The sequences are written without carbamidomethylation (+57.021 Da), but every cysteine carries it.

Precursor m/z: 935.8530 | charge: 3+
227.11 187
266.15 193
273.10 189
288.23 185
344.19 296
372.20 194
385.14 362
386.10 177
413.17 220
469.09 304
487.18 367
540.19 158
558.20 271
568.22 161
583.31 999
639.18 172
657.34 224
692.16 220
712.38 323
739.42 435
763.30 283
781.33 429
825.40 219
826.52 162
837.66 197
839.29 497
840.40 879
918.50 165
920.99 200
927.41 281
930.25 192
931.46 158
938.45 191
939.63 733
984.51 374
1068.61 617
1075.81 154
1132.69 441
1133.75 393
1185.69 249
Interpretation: RLYSGFDPTADSLHIGHLLPILTLR
How sure: probable
Not ruled out: none found
PTMs: none | Explained intensity: 36% | Cleavages seen: 10 of 24 | Organism: Bacillus subtilis | Neutral mass: 2804.537 Da | Peptide ends: one end was not made by the enzyme | Residues whose order the peaks leave open: R1-D7, T9-L13, P20-T23, L24-R25
Labelled peaks:
* 288.23 = y2
* 712.38 = y6
* 825.40 = y7
* 413.17 = y7++
* 938.45 = y8
* 1075.81 = y9
* 1132.69 = y10
* 692.16 = y12++
* 984.51 = y18++
* 839.29 = b7
* 469.09 = b8++
* 781.33 = b14++
* 837.66 = b15++
* 372.20 = y3-NH3
* 918.50 = b8-H2O
* 1133.75 = y10 isotope

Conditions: Origin (species): Bacillus subtilis subsp. subtilis NCIB 3610 = ATCC 6051 = DSM 10. Experimental condition: strain: NCIB 3610; material: pellicle biofilm cells; time: 32 h. Cleavage enzyme: trypsin. For these spectra the fragmentation method was HCD. The fragment scans are low resolution (about ±0.5 m/z).